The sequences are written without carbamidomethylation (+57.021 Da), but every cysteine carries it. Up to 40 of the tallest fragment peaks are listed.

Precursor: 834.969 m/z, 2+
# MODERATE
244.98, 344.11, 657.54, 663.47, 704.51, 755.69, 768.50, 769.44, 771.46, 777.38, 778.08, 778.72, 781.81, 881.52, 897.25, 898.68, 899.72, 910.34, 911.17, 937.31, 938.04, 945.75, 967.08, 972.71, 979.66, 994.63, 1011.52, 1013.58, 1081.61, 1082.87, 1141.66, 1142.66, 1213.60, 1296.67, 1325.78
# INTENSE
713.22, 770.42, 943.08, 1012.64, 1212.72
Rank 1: DEVLAENKRLQQLL, probability 99%
Modifications: none
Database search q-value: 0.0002
Protein match: Switch-activating protein 1 (sap1, P40847)
Protein positions: 189-202
Organism: Schizosaccharomyces pombe
Order not fixed by the main ion series: R9-Q11, Q12-L13
Interpreted peaks:
m/z 244.98: b2
m/z 344.11: b3
m/z 657.54: b6
m/z 663.47: y11(2+)
m/z 713.22: y12(2+) or b12(2+)
m/z 768.50: y13-H2O(2+)
m/z 769.44: b13(2+)
m/z 770.42: y6
m/z 777.38: y13(2+)
m/z 881.52: b8-H2O or y7-NH3
m/z 898.68: y7
m/z 899.72: y7 iso1
m/z 1012.64: y8
m/z 1013.58: y8 iso1
m/z 1141.66: y9
m/z 1142.66: y9 iso1
m/z 1212.72: y10
m/z 1213.60: y10 iso1
m/z 1296.67: b11
m/z 1325.78: y11

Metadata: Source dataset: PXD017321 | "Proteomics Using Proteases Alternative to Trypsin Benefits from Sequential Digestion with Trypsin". Species of origin: Schizosaccharomyces pombe OY26. Recorded for this sample: strain: oy26; material: whole cell lysate; extract: in-gel digest with AspN. Cleavage enzyme: Asp-N. Fragmentation: CID; instrument: LTQ Orbitrap Elite. Fragment masses are of low resolution, good to about 0.5 m/z.